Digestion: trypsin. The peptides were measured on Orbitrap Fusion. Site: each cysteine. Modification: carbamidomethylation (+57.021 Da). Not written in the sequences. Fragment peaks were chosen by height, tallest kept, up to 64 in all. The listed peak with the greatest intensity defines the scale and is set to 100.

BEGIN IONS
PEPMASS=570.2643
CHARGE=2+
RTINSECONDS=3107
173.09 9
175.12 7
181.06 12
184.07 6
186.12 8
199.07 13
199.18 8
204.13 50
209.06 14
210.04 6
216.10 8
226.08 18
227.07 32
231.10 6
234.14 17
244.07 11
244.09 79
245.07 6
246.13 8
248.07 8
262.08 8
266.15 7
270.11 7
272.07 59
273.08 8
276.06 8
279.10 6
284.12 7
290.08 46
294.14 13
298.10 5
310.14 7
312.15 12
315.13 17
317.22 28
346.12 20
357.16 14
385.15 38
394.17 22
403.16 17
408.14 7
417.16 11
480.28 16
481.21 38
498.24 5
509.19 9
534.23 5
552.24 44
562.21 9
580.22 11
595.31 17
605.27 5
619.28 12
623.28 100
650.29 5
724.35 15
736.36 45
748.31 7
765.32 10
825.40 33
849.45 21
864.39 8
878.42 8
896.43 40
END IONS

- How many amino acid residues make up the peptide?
  Its length is 10 residues.

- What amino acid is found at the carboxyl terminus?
  Lysine, symbol K.

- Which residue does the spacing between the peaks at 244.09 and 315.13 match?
  It works out to 71.04, which fits alanine (A) (residue mass 71.04).

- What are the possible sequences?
  - DQATEDYIGK, 0.99

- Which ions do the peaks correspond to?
  186.12: y2-H2O | 204.13: y2 | 216.10: a2 | 226.08: b2-H2O | 227.07: b2-NH3 | 244.09: b2 | 298.10: b3-NH3 | 315.13: b3 | 317.22: y3 | 346.12: internal TED | 408.14: internal EDY | 417.16: internal ATED | 480.28: y4 | 509.19: internal TEDY | 595.31: y5 | 724.35: y6 | 825.40: y7 | 878.42: y8-H2O | 896.43: y8
Probably co-isolated: ECLIAASCSK, charge 2, m/z 569.76; its peaks: 234.14: y2 | 290.08: b2 | 394.17: y3 | 403.16: b3 | 481.21: y4 | 552.24: y5 | 623.28: y6 | 736.36: y7 | 849.45: y8